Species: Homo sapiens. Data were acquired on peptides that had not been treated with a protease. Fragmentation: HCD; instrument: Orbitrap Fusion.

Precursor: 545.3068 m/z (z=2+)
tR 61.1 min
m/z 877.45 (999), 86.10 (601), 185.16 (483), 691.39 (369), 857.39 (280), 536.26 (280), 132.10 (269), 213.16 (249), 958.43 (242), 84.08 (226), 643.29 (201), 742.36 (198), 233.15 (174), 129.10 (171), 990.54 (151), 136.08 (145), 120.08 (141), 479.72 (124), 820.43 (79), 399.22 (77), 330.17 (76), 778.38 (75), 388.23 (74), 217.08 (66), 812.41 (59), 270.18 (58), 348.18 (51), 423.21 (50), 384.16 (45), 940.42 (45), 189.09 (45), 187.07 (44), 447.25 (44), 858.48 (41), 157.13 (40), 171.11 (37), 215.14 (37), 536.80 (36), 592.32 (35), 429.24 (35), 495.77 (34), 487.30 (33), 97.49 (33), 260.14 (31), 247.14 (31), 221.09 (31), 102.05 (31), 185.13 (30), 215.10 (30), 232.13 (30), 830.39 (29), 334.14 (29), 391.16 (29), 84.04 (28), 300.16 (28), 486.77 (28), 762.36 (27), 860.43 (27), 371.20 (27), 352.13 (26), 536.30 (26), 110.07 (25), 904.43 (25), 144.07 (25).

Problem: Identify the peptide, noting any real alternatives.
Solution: VLGEFGVRNV
Chance of being right: 0.99

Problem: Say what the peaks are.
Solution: [(84.04, "immonium E-18"), (86.10, "immonium L/I"), (102.05, "immonium E"), (120.08, "immonium F"), (171.11, "int LG"), (185.16, "a2"), (187.07, "int GE"), (213.16, "b2"), (215.10, "y2-17"), (232.13, "y2"), (270.18, "b3"), (300.16, "int LGE"), (334.14, "int GEF"), (371.20, "y3-17"), (388.23, "y3"), (391.16, "int GEFG"), (399.22, "b4"), (486.77, "b9^2"), (487.30, "y4"), (495.77, "y9^2"), (536.30, "p-18^2"), (691.39, "y6"), (820.43, "y7"), (858.48, "b8"), (860.43, "y8-17"), (877.45, "y8"), (990.54, "y9")]
Apparently also in the isolation window: KMYGYVDTL (2+), giving y1 132.10, y2 233.15, b2 260.14, y3 348.18, b3 423.21, y4 447.25, b5 643.29, b6 742.36, y7 830.39, b7 857.39, b8 958.43